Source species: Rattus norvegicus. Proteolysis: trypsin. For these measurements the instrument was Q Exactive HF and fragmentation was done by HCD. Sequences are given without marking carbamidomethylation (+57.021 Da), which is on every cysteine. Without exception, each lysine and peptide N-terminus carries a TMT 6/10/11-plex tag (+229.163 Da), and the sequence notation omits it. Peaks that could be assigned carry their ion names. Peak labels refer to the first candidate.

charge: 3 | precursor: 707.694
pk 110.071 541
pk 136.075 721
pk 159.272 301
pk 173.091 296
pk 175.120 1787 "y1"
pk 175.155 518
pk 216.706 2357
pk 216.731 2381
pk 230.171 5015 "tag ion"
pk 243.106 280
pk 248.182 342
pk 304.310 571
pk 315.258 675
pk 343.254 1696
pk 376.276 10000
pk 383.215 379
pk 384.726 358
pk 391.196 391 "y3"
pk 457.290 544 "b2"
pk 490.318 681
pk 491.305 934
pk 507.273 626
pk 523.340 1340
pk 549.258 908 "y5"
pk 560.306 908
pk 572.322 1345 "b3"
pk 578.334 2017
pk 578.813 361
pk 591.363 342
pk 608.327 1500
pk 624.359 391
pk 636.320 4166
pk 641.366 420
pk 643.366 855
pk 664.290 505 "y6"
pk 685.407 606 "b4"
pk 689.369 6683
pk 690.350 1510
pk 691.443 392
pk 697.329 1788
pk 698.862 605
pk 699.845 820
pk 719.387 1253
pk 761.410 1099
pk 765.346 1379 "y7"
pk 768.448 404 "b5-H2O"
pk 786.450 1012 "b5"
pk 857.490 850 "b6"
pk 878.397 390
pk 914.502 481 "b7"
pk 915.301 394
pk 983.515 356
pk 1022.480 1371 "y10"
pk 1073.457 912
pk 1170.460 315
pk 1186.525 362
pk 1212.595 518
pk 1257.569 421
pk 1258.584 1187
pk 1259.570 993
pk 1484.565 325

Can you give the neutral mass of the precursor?
Result 2120.060 Da; calc: (m/z − 1.00728) × 3.

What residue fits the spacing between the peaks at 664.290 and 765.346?
A residue mass of 101.048, that of threonine (T), matches the observed gap of 101.056.

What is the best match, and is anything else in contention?
  VQDLTAGGQGSLTDTGSER, 99%